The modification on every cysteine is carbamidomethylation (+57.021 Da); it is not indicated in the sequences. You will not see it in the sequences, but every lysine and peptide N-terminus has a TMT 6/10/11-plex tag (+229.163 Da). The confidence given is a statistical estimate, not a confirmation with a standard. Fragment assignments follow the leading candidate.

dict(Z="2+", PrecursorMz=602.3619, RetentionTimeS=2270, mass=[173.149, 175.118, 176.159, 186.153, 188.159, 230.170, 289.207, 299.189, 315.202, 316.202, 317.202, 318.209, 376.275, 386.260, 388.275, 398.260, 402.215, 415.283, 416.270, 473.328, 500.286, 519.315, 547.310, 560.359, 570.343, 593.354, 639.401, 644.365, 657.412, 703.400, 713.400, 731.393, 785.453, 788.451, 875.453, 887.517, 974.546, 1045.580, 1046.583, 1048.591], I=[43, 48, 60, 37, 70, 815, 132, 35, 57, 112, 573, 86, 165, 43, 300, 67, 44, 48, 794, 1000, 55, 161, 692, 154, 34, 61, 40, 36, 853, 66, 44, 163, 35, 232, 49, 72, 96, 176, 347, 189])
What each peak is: 376.275: y1 +K, 473.328: y2 +P, 560.359: y3 +S, 657.412: y4 +P, 788.451: y5 +M, 887.517: y6 +V, 317.202: b1 +S, 416.270: b2 +V, 547.310: b3 +M, 644.365: b4 +P, 731.393: b5 +S, 639.401: y4-H2O, 398.260: b2-H2O, 289.207: a1, 388.275: a2, 519.315: a3, 703.400: a5, 593.354: prec-H2O^2, 230.170: whole tag
Peptide call: SVMPSPK
Confidence: confident, 99%
Modifications: only the fixed ones
Precursor error: -0.5 ppm
Explained intensity: 79%
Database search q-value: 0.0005
Order not shown by the fragments: none

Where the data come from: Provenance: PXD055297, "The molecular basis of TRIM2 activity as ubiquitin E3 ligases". The study's record names Homo sapiens and Mus musculus. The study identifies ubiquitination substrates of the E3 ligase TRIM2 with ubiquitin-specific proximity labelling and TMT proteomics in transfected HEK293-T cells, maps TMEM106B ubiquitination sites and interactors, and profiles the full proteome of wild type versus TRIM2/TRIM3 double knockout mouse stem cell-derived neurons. The sample: method: TMT isobaric labelling, high pH reversed-phase fractionation, nanoLC-MS/MS DDA; fraction: fraction 11. Proteins were cut into peptides with trypsin. Fragmentation was carried out by HCD.